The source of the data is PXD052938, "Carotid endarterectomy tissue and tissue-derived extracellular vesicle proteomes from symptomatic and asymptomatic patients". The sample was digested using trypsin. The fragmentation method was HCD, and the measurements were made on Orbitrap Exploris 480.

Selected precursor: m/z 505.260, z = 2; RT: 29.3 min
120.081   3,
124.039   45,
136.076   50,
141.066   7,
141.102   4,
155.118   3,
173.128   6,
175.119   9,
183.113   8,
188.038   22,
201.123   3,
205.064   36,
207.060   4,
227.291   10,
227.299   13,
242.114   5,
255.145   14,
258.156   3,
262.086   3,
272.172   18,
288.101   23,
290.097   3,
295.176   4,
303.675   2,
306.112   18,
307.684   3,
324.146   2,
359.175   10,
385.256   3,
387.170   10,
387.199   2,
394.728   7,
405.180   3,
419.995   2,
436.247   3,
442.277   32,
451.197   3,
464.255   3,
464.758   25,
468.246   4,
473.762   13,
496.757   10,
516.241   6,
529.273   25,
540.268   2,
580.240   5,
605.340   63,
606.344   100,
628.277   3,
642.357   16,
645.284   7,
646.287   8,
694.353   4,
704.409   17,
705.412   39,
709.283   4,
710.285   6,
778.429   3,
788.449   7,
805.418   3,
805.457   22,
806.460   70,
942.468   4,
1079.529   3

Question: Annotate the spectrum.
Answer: [(136.076, "imm(Y)"), (141.066, "b2-CH4SO"), (175.119, "y1"), (205.064, "b2"), (242.114, "b3-CH4SO"), (255.145, "y2-NH3"), (272.172, "y2"), (288.101, "b3-H2O"), (306.112, "b3"), (385.256, "y3"), (387.170, "b4-H2O"), (405.180, "b4"), (442.277, "y4"), (605.340, "y5"), (704.409, "y6"), (805.457, "y7")]

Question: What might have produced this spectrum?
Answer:
  GM(+15.99)TVYGLPR (prob. 0.99)
Likely also present: SRLGDLYEEEM(+15.99)R (3+), giving y3 451.197, b5 529.273, y4 580.240, b6 642.357, y5 709.283, b7 805.418